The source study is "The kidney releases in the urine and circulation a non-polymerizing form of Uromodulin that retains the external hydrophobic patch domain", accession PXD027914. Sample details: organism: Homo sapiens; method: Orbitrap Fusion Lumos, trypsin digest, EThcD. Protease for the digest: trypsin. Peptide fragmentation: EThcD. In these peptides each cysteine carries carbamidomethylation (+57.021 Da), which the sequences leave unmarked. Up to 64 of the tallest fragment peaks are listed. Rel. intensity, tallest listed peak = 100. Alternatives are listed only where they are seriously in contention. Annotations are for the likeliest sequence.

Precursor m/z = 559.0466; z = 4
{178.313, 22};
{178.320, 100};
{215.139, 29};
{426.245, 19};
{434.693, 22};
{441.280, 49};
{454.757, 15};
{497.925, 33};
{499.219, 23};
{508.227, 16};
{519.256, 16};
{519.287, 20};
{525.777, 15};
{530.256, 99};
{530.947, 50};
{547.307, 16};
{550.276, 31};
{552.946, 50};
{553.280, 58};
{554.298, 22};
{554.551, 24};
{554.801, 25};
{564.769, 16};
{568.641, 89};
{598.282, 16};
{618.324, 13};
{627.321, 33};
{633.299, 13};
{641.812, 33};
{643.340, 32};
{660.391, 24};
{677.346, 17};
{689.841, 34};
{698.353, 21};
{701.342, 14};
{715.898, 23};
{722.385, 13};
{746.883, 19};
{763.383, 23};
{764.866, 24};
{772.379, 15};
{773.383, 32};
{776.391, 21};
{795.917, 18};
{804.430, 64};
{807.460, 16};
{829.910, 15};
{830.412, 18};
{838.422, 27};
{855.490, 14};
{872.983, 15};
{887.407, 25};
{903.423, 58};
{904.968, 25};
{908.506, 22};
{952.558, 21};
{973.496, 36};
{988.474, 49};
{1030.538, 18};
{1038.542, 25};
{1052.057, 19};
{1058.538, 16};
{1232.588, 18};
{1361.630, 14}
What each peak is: {"530.256": "y4", "643.340": "y5", "855.490": "y7", "715.898": "y12²⁺", "627.321": "z5", "952.558": "z8", "904.968": "z16²⁺", "973.496": "z17²⁺", "633.299": "b12²⁺", "689.841": "b13²⁺", "497.925": "b14³⁺", "795.917": "b15²⁺", "530.947": "b15³⁺", "568.641": "b16³⁺", "426.245": "c4", "763.383": "c7", "641.812": "c12²⁺", "698.353": "c13²⁺", "804.430": "c15²⁺", "1038.542": "c19²⁺"}
Rank 1: TGLHHAEGVYEALIVLPEER
Confidence in the match: 0.99
Chemical formula: C100H157N27O31; Share of listed intensity explained: 39%; Cleavages seen: 10 of 19; Measured neutral mass: 2232.157 Da; Residues whose order the peaks leave open: T1-L3, H5-E7, V9-A12, P17-E19